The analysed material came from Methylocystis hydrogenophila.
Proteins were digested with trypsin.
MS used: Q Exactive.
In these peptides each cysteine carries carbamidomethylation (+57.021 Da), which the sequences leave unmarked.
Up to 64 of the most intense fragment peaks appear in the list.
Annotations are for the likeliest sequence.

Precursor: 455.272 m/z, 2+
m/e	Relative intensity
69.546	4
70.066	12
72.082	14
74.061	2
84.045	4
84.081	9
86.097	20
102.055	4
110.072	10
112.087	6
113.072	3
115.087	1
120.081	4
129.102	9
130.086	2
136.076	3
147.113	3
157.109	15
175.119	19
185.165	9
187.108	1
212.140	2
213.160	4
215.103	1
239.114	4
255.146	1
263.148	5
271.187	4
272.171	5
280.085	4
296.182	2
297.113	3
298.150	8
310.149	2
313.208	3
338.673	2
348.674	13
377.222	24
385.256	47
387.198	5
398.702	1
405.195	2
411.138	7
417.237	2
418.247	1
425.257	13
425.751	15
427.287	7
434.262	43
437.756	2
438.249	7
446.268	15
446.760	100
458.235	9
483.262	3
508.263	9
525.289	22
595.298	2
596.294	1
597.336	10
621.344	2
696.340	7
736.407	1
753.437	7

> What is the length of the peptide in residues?
Length: 7 residues.

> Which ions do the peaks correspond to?
446.76 precursor-NH3²⁺
385.26 y3
377.22 y6²⁺
525.29 b4
86.10 immonium L/I
175.12 y1
446.27 precursor-H2O²⁺
157.11 y1-H2O
70.07 immonium P
597.34 y5
508.26 b4-NH3
753.44 y6
112.09 immonium R-NH3
272.17 y2
263.15 b4²⁺
313.21 b2
621.34 b5-NH3
296.18 b2-NH3
255.15 y2-NH3
736.41 y6-NH3

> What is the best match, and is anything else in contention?
RRPDLPR 95%
Probable second peptide in the scan: LVTHAPDR [z=2] - b2 213.16, y3 387.20, y4 458.24, y5 595.30, y6 696.34